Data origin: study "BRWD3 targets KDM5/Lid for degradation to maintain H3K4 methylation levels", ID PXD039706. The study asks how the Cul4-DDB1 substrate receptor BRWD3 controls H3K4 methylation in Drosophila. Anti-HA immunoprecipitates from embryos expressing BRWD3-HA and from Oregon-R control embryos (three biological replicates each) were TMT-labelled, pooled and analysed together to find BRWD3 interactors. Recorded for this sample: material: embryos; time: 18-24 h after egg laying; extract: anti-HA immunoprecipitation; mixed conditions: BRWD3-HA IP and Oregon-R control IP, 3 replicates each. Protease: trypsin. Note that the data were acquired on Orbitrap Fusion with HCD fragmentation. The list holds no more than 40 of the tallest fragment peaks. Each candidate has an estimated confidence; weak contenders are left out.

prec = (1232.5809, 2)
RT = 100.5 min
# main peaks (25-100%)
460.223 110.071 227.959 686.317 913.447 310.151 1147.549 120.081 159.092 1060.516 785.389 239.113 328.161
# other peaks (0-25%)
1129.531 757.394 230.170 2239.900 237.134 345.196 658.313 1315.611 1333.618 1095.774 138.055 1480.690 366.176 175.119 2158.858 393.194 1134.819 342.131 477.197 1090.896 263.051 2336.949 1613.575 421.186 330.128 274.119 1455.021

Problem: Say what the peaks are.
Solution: immonium H at 110.071, immonium F at 120.081, immonium W at 159.092, intact tag at 230.170, VH internal at 237.134, HT internal at 239.113, SW internal at 274.119, y3-H2O at 310.151, y3 at 328.161, VDD internal at 330.128, DPE internal at 342.131, b1 at 345.196, EVH internal at 366.176, FSW internal at 421.186, b2 at 460.223, FVDD internal at 477.197, b4 at 686.317, a5 at 757.394, b5 at 785.389, b6 at 913.447, b7 at 1060.516, b8-H2O at 1129.531, b8 at 1147.549, b9-H2O at 1315.611, b9 at 1333.618, b10 at 1480.690

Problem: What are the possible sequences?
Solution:
* [TMT6plex]-DDPEVQFSWFVDDVEVHTA 99%

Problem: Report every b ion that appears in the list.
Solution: b1, b2, b4, b5, b6, b7, b8, b9 and b10.

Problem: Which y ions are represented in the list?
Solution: y3.

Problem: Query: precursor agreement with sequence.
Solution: The m/z should be 1232.5789 in theory, so the error is +1.6 ppm.

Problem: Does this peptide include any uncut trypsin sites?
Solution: Zero.